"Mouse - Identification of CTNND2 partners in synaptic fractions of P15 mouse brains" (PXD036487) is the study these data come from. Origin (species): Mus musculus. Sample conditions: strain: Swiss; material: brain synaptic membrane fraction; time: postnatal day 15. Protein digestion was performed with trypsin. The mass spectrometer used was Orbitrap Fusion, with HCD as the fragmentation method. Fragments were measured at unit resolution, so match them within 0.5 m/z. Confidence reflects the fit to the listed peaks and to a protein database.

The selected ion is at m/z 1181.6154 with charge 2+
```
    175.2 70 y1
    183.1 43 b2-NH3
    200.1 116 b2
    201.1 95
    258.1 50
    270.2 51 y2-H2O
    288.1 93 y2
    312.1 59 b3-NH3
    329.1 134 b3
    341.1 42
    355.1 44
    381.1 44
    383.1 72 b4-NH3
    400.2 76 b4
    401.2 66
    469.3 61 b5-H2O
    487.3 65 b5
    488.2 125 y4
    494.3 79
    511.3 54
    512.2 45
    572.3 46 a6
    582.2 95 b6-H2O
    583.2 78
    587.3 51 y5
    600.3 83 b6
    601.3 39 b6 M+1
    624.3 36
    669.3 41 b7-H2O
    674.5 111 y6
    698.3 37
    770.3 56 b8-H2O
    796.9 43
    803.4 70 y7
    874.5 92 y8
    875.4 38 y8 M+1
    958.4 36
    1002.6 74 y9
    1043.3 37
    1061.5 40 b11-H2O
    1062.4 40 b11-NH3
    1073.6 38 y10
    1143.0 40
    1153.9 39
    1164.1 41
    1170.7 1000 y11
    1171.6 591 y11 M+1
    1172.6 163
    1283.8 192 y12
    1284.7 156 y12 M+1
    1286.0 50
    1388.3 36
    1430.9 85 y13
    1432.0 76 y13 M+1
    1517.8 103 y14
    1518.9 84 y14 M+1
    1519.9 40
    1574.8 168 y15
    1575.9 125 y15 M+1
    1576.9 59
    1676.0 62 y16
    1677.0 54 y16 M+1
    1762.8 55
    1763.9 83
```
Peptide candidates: {"AQEASLSTGSFLPAQAESVSLIR": "very high"}
Mods: none; Theoretical neutral mass: 2361.2176 Da; Matched intensity: 77%; Cleavages seen: 20 of 22; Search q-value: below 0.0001; Source protein: Centriolar coiled-coil protein of 110 kDa (Ccp110, Q7TSH4); Position in protein: 15-37; Measured neutral mass: 2361.216 Da; Order not fixed by the main ion series: A1-Q2, S20-L21